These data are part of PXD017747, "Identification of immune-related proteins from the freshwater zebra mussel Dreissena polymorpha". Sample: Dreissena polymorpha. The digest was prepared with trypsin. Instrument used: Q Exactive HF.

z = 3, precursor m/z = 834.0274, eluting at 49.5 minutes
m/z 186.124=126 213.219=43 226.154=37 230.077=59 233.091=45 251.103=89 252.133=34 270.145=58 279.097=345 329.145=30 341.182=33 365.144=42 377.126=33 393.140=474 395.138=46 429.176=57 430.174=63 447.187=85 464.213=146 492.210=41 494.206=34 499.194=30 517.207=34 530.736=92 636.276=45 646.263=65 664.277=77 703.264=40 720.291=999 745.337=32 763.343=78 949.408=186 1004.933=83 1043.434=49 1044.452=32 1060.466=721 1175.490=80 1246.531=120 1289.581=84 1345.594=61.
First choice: YDNVPATC(cam)SFVADPKDPQC(cam)C(cam)R
Confidence: highly likely, 90%
Modified residues: carbamidomethylation on C8, carbamidomethylation on C19 and carbamidomethylation on C20 | Elemental formula: C104H158N30O36S3 | Cleavages seen: 8 of 20 | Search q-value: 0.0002 | Source protein: Uncharacterized protein (DPMN_176532, A0A9D4E9N2) | Residues: 1589-1609 | Protein's organism: Dreissena polymorpha | Measured neutral mass: 2499.060 Da
Fragment matches: 226.154 -> internal PK | 230.077 -> internal DN | 251.103 -> a_2 | 252.133 -> internal PAT-H2O | 270.145 -> internal PAT | 279.097 -> b_2 | 329.145 -> internal DNV | 341.182 -> internal DPK | 365.144 -> a_3 | 377.126 -> internal C(cam)SF-H2O | 393.140 -> b_3 | 395.138 -> internal C(cam)SF | 430.174 -> internal PATC(cam) | 464.213 -> a_4 | 492.210 -> b_4 | 494.206 -> internal C(cam)SFV | 517.207 -> internal PATC(cam)S | 530.736 -> y_8^2+ | 664.277 -> internal PATC(cam)SF | 703.264 -> y_5-NH3 | 720.291 -> y_5 | 1004.933 -> y_17^2+ | 1043.434 -> y_8-NH3 | 1060.466 -> y_8 | 1175.490 -> y_9 | 1246.531 -> y_10 | 1345.594 -> y_11